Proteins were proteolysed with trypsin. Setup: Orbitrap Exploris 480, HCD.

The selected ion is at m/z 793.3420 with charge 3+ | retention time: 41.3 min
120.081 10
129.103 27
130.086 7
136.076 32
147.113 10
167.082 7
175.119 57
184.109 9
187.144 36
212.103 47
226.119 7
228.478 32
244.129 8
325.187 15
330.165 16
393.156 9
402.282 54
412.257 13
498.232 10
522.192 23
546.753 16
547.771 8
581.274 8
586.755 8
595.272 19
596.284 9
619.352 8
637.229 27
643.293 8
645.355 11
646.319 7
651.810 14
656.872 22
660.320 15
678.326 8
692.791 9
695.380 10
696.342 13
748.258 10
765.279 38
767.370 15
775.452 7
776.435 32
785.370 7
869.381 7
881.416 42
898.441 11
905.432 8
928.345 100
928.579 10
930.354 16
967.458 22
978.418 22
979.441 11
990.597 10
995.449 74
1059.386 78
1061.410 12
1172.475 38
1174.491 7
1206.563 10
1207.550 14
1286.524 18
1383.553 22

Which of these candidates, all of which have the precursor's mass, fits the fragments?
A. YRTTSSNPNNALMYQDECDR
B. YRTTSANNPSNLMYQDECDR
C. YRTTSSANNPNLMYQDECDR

It's C: YRTTSSANNPNLMYQDECDR. Matched b and y ions: 11 for A, 12 for B and 18 for C.

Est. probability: 99%
Fragment assignments:
928.35 y7
1059.39 y8
995.45 b9
175.12 y1
212.10 internal-NP
881.42 b8
765.28 y6
1172.48 y9
136.08 immonium Y
637.23 y5
522.19 y4
1383.55 y11
967.46 a9
978.42 b9-NH3
595.27 b11-NH3 2+
1286.52 y10
546.75 b10 2+
767.37 b7
660.32 b12 2+
325.19 internal-PNL
651.81 b12-NH3 2+
696.34 b6
1206.56 b11
498.23 b9 2+
748.26 y6-NH3
184.11 internal-NP-CO
393.16 y3
678.33 b6-H2O